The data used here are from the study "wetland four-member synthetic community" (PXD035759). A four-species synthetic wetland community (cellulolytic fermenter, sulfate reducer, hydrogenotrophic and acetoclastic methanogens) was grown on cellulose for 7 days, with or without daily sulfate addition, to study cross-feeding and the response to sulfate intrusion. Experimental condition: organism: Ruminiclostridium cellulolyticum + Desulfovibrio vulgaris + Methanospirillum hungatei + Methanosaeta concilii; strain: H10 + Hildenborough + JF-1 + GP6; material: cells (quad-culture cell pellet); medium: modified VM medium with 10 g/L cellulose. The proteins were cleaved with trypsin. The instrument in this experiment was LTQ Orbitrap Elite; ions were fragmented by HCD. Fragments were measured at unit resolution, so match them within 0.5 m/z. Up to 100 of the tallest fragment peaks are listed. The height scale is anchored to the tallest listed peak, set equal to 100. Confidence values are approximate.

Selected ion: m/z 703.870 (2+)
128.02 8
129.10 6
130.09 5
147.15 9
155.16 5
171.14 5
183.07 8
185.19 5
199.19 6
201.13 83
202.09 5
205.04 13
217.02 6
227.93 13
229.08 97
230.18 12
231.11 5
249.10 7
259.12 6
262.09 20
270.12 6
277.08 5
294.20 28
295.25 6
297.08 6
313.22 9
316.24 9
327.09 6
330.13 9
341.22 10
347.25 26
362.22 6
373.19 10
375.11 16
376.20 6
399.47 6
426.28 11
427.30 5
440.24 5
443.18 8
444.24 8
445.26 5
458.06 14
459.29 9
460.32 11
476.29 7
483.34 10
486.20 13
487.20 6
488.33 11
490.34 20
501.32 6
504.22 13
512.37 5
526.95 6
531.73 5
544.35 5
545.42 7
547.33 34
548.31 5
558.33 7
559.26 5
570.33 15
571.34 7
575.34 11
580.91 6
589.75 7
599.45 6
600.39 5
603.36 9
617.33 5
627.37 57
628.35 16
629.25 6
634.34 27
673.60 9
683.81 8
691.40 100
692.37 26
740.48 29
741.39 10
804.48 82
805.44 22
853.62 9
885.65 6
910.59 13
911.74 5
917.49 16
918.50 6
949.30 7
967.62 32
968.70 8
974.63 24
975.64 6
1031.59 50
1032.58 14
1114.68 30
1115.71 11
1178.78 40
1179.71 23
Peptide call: VEFGGLLGSGPVM(ox)K (very strong, 99%)
Chemical formula: C63H103N15O19S | Matched intensity: 49% | From protein: UPF0210 protein Ccel_1722 (Ccel_1722, B8I2T0) | Precursor neutral mass: 1405.725 Da
Peak annotations: 147.15 y1 | 201.13 a2 | 229.08 b2 | 277.08 y2-NH3 | 294.20 y2 | 490.34 y4 or b5 | 547.33 y5 | 548.31 y5 13C | 575.34 a6 | 603.36 b6 | 617.33 y6-NH3 | 634.34 y6 | 691.40 y7 | 692.37 y7 13C | 804.48 y8 | 805.44 y8 13C | 917.49 b10 or y9 | 974.63 y10 | 975.64 y10 13C | 1031.59 y11 | 1032.58 y11 13C | 1178.78 y12 | 1179.71 y12 13C